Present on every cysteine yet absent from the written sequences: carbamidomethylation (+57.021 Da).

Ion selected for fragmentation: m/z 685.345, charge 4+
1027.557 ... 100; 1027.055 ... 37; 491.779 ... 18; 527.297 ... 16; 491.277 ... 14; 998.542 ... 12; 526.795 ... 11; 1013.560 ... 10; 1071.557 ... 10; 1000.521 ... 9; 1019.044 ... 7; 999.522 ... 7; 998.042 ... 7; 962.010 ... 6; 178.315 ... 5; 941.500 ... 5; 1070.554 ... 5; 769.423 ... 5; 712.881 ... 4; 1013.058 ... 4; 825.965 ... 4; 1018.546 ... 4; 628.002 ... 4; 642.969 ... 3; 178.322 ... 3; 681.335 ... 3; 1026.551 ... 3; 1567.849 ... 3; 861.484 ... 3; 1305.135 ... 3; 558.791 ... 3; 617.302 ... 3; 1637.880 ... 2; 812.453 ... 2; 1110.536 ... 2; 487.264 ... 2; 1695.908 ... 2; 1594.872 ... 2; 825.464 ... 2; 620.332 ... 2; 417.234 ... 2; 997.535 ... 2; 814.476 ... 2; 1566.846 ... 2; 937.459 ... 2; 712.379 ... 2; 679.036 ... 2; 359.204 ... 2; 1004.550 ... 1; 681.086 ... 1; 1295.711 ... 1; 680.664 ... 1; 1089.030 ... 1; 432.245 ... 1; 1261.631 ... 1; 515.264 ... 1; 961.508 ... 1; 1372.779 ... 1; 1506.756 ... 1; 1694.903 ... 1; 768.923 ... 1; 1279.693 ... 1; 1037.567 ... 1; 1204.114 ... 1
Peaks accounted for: 812.453: y6 | 1506.756: z12 | 642.969: b17(3+) | 680.664: b18(3+) | 617.302: c11(2+) | 1110.536: c19(2+) | 1305.135: c22(2+) | 681.086: p-NH3(4+) | 681.335: p-NH3(4+) isotope
First choice: NSDKDNARFPAEPQENILYFLEK (90%)
Modified residues: none
Chemical formula: C122H184N32O40
Monoisotopic mass: 2737.3348 Da
Explained intensity: 6%
Backbone bonds with an ion: 5 of 22
Stretches of unproven order: N1-A11, E12-I17, F20-E22
Probably co-isolated: GICALLEELAPQRPAGVEK/3 at m/z 684.37, with 432.245: y4 | 515.264: b5 | 999.522: b9 | 1070.554: b10

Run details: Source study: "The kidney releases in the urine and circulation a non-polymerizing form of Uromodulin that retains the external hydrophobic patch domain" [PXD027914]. Proteolysis: trypsin. The spectra were recorded with EThcD fragmentation.